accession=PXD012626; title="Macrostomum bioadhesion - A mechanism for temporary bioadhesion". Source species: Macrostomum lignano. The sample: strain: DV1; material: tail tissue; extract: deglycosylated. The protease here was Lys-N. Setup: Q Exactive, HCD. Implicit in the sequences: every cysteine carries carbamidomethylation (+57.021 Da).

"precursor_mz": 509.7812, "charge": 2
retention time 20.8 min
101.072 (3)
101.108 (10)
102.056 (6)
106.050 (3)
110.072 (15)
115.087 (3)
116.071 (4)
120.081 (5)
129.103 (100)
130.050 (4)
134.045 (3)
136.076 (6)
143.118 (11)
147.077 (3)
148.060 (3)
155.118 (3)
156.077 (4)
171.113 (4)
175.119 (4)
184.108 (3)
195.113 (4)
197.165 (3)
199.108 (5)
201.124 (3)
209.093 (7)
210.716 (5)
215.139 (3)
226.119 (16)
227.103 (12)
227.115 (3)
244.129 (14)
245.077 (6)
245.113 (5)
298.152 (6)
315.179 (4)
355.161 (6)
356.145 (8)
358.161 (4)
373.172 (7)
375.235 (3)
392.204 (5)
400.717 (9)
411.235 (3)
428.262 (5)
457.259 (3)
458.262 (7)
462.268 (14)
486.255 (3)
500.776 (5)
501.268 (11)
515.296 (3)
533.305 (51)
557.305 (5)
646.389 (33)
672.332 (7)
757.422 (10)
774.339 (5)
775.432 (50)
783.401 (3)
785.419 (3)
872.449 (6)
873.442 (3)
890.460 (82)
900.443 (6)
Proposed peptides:
  KDEIASRIS: 99%
Molecular formula: C42H75N13O16
Precursor error: +2.3 ppm
Matched intensity: 62%
Backbone bonds with an ion: 8 of 8
Order not fixed by the main ion series: none
Assignments: 101.108 a1; 102.056 imm. E; 106.050 y1; 201.124 y2-H2O; 226.119 b2-H2O; 227.103 b2-NH3; 244.129 b2; 245.077 int(DE); 315.179 int(ASR); 355.161 b3-H2O; 356.145 b3-NH3; 358.161 int(DEI); 373.172 b3; 375.235 y3; 392.204 b7-NH3^2; 400.717 b7^2; 428.262 int(IASR); 457.259 b8^2; 458.262 a4; 462.268 y4; 486.255 b4; 500.776 parent-H2O^2; 501.268 parent-NH3^2; 515.296 y5-H2O; 533.305 y5; 646.389 y6; 757.422 y7-H2O; 775.432 y7; 783.401 b7-NH3; 872.449 y8-H2O; 890.460 y8